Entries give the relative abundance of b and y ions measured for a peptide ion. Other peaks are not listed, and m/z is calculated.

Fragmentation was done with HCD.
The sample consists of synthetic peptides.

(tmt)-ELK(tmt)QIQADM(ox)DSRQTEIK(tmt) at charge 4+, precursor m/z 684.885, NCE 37
359.213 7 = b(1),
376.276 15 = y(1),
415.281 6 = b(3)(2+),
472.297 3 = b(2),
479.310 17 = b(4)(2+),
489.360 10 = y(2),
502.309 3 = y(6)(2+),
535.852 14 = b(5)(2+),
545.825 100 = y(7)(2+),
599.882 16 = b(6)(2+),
603.338 3 = y(8)(2+),
618.402 5 = y(3),
635.400 7 = b(7)(2+),
676.856 4 = y(9)(2+),
692.914 25 = b(8)(2+),
719.450 7 = y(4),
750.060 1 = b(15)(3+),
766.431 2 = b(9)(2+),
769.888 1 = y(11)(2+),
823.945 9 = b(10)(2+),
847.509 6 = y(5),
867.461 1 = b(11)(2+),
890.459 1 = y(13)(2+),
957.613 1 = b(4),
1181.128 5 = b(16)(2+)

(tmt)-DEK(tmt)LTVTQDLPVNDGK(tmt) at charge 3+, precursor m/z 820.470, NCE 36
345.197 4 = b(1),
376.276 6 = y(1),
416.252 2 = b(3)(2+),
429.748 8 = y(6)(2+),
433.297 35 = y(2),
472.794 4 = b(4)(2+),
474.240 2 = b(2),
523.318 14 = b(5)(2+),
548.324 9 = y(3),
572.853 12 = b(6)(2+),
623.376 11 = b(7)(2+),
662.367 24 = y(4),
687.406 7 = b(8)(2+),
744.919 100 = b(9)(2+),
761.435 10 = y(5),
801.461 21 = b(10)(2+),
831.498 2 = b(3),
849.988 3 = b(11)(2+),
858.488 53 = y(6),
899.522 2 = b(12)(2+),
944.582 3 = b(4),
971.572 9 = y(7),
1014.057 2 = b(14)(2+),
1045.629 4 = b(5),
1086.599 5 = y(8),
1144.698 6 = b(6),
1214.658 2 = y(9),
1245.745 2 = b(7),
1315.706 4 = y(10),
1373.804 1 = b(8),
1488.831 9 = b(9),
1601.915 3 = b(10)

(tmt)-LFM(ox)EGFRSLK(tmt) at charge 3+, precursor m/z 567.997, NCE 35
245.184 2 = y(2)(2+),
288.700 1 = y(3)(2+),
343.254 23 = b(1),
366.750 4 = y(4)(2+),
376.276 33 = y(1),
440.284 3 = y(5)(2+),
468.795 100 = y(6)(2+),
489.360 20 = y(2),
490.323 13 = b(2),
533.316 10 = y(7)(2+),
563.799 7 = b(7)(2+),
576.392 41 = y(3),
606.834 2 = y(8)(2+),
607.315 2 = b(8)(2+),
637.358 4 = b(3),
680.368 5 = y(9)(2+),
766.401 8 = b(4),
823.422 5 = b(5)

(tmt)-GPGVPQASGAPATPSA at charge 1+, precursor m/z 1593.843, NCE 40
177.087 3 = y(2),
274.140 19 = y(3),
287.192 43 = b(1),
375.187 4 = y(4),
384.244 8 = b(2),
441.266 100 = b(3),
540.334 70 = b(4),
543.277 1 = y(6),
637.387 2 = b(5),
765.446 11 = b(6),
836.483 4 = b(7),
923.515 4 = b(8),
980.536 5 = b(9),
1051.573 3 = b(10)

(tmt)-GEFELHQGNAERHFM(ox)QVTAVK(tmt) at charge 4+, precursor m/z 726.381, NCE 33
376.276 65 = y(1),
416.234 10 = b(2),
471.748 50 = b(6)(2+),
475.344 35 = y(2),
535.777 55 = b(7)(2+),
546.381 45 = y(3),
563.303 10 = b(3),
564.288 20 = b(8)(2+),
578.955 5 = b(13)(3+),
621.309 10 = b(9)(2+),
627.978 10 = b(14)(3+),
647.429 100 = y(4),
654.346 5 = y(15)(3+),
656.828 5 = b(10)(2+),
676.990 20 = b(15)(3+),
692.345 80 = b(4),
700.032 20 = y(16)(3+),
719.676 45 = b(16)(3+),
737.727 15 = y(17)(3+),
746.497 15 = y(5),
752.699 25 = b(17)(3+),
786.381 5 = b(18)(3+),
795.935 5 = y(11)(2+),
799.400 10 = b(12)(2+),
805.429 80 = b(5),
810.060 5 = b(19)(3+),
831.453 5 = y(12)(2+),
867.929 10 = b(13)(2+),
874.556 5 = y(6),
888.475 5 = y(13)(2+),
916.986 45 = y(14)(2+),
942.488 15 = b(6),
981.015 30 = y(15)(2+)

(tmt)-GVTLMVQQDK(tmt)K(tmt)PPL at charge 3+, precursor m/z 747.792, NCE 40
132.102 2 = y(1),
229.155 74 = y(2),
287.192 35 = b(1),
326.207 100 = y(3),
386.260 46 = b(2),
487.308 55 = b(3),
520.865 44 = y(5)(2+),
600.392 82 = b(4),
642.408 5 = y(7)(2+),
683.465 15 = y(4),
706.437 3 = y(8)(2+),
731.432 74 = b(5),
755.971 6 = y(9)(2+),
779.955 15 = b(10)(2+),
821.492 5 = y(10)(2+),
830.501 34 = b(6),
928.558 8 = y(12)(2+),
958.559 21 = b(7),
1040.723 4 = y(5),
1201.645 24 = b(9),
1558.903 3 = b(10)

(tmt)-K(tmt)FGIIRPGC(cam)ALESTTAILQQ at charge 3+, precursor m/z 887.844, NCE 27
147.076 22 = y(1),
275.135 26 = y(2),
388.219 19 = y(3),
501.303 4 = y(4),
572.340 2 = y(5),
587.397 3 = b(6)(2+),
879.464 2 = y(16)(2+),
901.032 4 = b(12)(2+),
944.548 2 = b(13)(2+),
995.071 7 = b(14)(2+),
1045.595 11 = b(15)(2+),
1081.114 60 = b(16)(2+),
1137.656 100 = b(17)(2+),
1194.198 73 = b(18)(2+),
1258.227 20 = b(19)(2+)

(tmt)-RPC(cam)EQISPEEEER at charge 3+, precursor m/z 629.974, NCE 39
175.119 84 = y(1),
193.639 8 = b(1)(2+),
242.166 3 = b(2)(2+),
304.162 100 = y(2),
322.181 4 = b(3)(2+),
386.271 16 = b(1),
386.702 47 = b(4)(2+),
394.675 37 = y(6)(2+),
433.204 26 = y(3),
438.191 7 = y(7)(2+),
450.732 93 = b(5)(2+),
483.324 6 = b(2),
507.274 36 = b(6)(2+),
550.790 76 = b(7)(2+),
562.247 35 = y(4),
599.316 7 = b(8)(2+),
663.837 57 = b(9)(2+),
691.289 23 = y(5),
728.359 47 = b(10)(2+),
751.825 2 = y(12)(2+),
772.397 11 = b(4),
788.342 85 = y(6),
792.880 33 = b(11)(2+),
857.401 14 = b(12)(2+),
875.374 61 = y(7),
900.456 16 = b(5),
988.458 15 = y(8),
1013.540 6 = b(6),
1100.572 9 = b(7),
1116.517 6 = y(9)

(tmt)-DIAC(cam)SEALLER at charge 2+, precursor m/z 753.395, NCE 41
175.119 83 = y(1),
304.162 11 = y(2),
345.197 100 = b(1),
417.246 8 = y(3),
458.281 34 = b(2),
529.318 35 = b(3),
530.330 11 = y(4),
601.367 31 = y(5),
689.349 28 = b(4),
730.409 6 = y(6),
776.381 21 = b(5),
817.441 9 = y(7),
905.424 48 = b(6),
976.461 44 = b(7),
977.472 20 = y(8),
1048.509 17 = y(9),
1089.545 11 = b(8),
1161.593 29 = y(10),
1202.629 2 = b(9),
1331.671 4 = b(10)